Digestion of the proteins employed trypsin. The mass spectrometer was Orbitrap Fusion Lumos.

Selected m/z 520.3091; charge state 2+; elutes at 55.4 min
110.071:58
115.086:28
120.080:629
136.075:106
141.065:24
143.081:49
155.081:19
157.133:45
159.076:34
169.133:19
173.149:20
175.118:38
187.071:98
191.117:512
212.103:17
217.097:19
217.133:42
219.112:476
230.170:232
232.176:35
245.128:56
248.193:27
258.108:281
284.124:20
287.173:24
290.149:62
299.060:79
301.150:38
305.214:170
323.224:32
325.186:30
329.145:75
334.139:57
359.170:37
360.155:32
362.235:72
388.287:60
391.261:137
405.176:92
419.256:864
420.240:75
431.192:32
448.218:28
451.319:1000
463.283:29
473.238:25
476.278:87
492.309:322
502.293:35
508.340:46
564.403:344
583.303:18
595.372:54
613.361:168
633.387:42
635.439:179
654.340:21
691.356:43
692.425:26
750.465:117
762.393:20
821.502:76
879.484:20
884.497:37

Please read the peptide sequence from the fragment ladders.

At charge 2+, a precursor m/z of 520.3091 gives a neutral mass of 1038.604 Da.

The y series is read from the C-terminus and starts from water plus a proton (19.018):
y1 451.319: +432.301 = K(+304.21)
y2 564.403: +113.084 = L/I
y3 635.439: +71.036 = A
y4 750.465: +115.026 = D
y5 821.502: +71.037 = A
Last y ion to MH+: 218.11 = a mass that would fit A + F

The b series goes from the N-terminus, and its starting value is a proton (1.007):
b2 219.112: +218.105 = a mass that would fit A + F
b3 290.149: +71.037 = A
b4 405.176: +115.027 = D
Last b -> MH+ - H2O (whole peptide): 616.42 = a stretch that the mass alone does not identify

Reading, N- to C-terminus: <gap 218.105>ADALK[+304.2071] (unresolved stretches are given as masses). L is written for L/I.

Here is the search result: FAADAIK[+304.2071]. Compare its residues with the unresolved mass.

- FA: calculated 218.106, observed 218.105
The peptide's calculated mass is 1038.603 Da.

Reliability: 0.95
Peak labels:
115.09 internal-AA-CO
120.08 immonium F
143.08 internal-AA
159.08 internal-AD-CO
187.07 internal-AD
191.12 a2
219.11 b2
258.11 internal-AAD
290.15 b3
305.21 tag ion
329.15 internal-AADA
405.18 b4
451.32 y1
564.40 y2
635.44 y3
750.47 y4
821.50 y5